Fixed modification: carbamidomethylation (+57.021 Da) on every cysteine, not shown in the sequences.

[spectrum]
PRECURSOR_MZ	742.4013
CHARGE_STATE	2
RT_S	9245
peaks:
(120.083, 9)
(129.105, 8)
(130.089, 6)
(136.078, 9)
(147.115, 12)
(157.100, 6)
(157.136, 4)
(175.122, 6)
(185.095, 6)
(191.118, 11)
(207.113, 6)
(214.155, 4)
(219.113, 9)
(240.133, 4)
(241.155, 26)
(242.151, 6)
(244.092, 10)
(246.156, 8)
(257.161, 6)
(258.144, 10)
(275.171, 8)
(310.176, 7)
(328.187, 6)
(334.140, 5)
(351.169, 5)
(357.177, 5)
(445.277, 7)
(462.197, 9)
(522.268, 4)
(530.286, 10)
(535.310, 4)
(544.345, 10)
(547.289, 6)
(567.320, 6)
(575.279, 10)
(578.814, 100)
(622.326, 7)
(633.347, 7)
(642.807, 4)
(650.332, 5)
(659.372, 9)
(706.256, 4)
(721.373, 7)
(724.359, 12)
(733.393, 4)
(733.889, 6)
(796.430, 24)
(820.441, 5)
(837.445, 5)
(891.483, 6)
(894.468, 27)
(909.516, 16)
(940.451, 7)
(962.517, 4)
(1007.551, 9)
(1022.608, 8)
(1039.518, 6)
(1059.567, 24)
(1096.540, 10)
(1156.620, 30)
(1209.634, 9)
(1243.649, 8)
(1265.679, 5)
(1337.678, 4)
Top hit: AFDQLIHDVGIQK, probability 99%
Modifications: none
Formula: C67H106N18O20
Theoretical neutral mass: 1482.7831 Da
Intensity explained: 37%
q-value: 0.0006
Peak labels:
130.089,y1-NH3
147.115,y1
191.118,a2
219.113,b2
257.161,y2-H2O
258.144,y2-NH3
275.171,y2
334.140,b3
357.177,DQL internal
445.277,y4
462.197,b4
544.345,y5
547.289,a5
567.320,y10-NH3 2+
575.279,b5
633.347,y11 2+
659.372,y6
733.393,prec-H2O 2+
733.889,prec-NH3 2+
796.430,y7
909.516,y8
940.451,b8
1022.608,y9
1039.518,b9
1096.540,b10
1209.634,b11
1265.679,y11
1337.678,b12

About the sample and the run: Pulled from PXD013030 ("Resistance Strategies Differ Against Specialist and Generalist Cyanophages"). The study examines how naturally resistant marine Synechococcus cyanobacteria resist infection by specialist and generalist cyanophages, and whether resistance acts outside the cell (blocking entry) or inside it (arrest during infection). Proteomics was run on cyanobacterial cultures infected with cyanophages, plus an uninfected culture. Recorded for this sample: organism: Synechococcus; treatment: cyanophage infection. Proteins were proteolysed with trypsin. Instrument and fragmentation method: Q Exactive, HCD.